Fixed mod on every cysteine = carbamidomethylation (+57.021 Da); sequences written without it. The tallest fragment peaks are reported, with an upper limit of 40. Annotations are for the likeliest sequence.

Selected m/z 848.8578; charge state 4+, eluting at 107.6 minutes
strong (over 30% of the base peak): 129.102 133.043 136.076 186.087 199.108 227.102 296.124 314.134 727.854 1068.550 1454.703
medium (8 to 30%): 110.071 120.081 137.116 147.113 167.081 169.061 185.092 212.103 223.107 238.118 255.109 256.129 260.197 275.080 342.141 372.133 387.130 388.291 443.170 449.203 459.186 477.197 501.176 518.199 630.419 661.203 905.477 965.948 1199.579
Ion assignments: 147.113 = y1; 260.197 = y2; 388.291 = y3; 630.419 = y5; 905.477 = y7; 1199.579 = y9; 1454.703 = y12; 727.854 = y12(2+); 965.948 = y16(2+); 186.087 = b2; 129.102 = y1-H2O; 169.061 = b2-NH3; 255.109 = b3-H2O; 342.141 = b4-H2O; 167.081 = internal SP-H2O; 185.092 = internal SP; 199.108 = internal PE-CO; 212.103 = internal PN; 227.102 = internal PE; 238.118 = internal PSA-H2O; 256.129 = internal PSA; 275.080 = internal NC; 296.124 = internal PES-H2O; 314.134 = internal PES; 372.133 = internal PNC; 387.130 = internal PEC; 443.170 = internal PNCA; 477.197 = internal PESY; 501.176 = internal PECN; 661.203 = internal PECNC; 133.043 = C(cam) immonium; 136.076 = Y immonium
Peptide call: GQSSPNCAPECNCPESYPSAMYCDELKLK (prob. 90%)
Chemical formula: C139H214N38O51S5
Calculated mass: 3391.3924 Da
Cleavages seen: 9 of 28
Species: Homo sapiens
Residues whose order the peaks leave open: G1-Q2, S3-C13, P14-Y17, P18-A20, M21-Y22, C23-D24, E25-L26

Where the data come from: Taxon: Homo sapiens. The sample: material: breast tumour tissue (FFPE) spiked with super-SILAC mix. Method used for fragmentation: HCD.